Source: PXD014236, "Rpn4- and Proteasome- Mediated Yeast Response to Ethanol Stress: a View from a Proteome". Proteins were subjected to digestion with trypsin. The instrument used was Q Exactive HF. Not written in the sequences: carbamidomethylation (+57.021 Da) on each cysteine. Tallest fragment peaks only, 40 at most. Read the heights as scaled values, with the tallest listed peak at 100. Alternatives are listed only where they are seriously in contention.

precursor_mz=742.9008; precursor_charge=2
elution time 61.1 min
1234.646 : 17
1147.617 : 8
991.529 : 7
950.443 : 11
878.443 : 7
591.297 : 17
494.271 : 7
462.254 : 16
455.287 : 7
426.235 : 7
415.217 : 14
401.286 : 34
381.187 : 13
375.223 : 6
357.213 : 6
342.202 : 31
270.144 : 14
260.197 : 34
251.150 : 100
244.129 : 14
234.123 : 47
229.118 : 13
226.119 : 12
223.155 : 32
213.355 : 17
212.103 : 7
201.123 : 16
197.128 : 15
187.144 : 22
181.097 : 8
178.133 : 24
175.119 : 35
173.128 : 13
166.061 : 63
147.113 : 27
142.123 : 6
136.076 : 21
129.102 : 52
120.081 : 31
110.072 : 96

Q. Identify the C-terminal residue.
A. It is lysine (K).

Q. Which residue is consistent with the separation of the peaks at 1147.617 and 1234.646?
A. It works out to 87.029, which fits serine (S) (residue mass 87.032).

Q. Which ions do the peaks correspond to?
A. 110.072 [imm. H]; 129.102 [y1-H2O]; 147.113 [y1]; 173.128 [internal LS-CO]; 201.123 [internal LS]; 223.155 [a2]; 226.119 [internal SGV-H2O]; 229.118 [internal DL]; 244.129 [internal SGV]; 251.150 [b2]; 260.197 [y2]; 357.213 [y3-H2O]; 375.223 [y3]; 381.187 [internal HSGV]; 462.254 [y4]; 494.271 [b5]; 591.297 [y5]; 878.443 [y8]; 991.529 [y9]; 1147.617 [y11]; 1234.646 [y12]

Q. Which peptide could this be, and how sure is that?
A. IHSGVLSSIESDLK
Conf.: confident, 99%

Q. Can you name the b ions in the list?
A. b2 and b5.

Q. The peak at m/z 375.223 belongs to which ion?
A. The ion y3 gives the peak at m/z 375.223; it corresponds to the last 3 residues (DLK), charge 1+.

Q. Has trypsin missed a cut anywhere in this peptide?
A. Count: 0.

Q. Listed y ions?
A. y1, y2, y3, y4, y5, y8, y9, y11 and y12.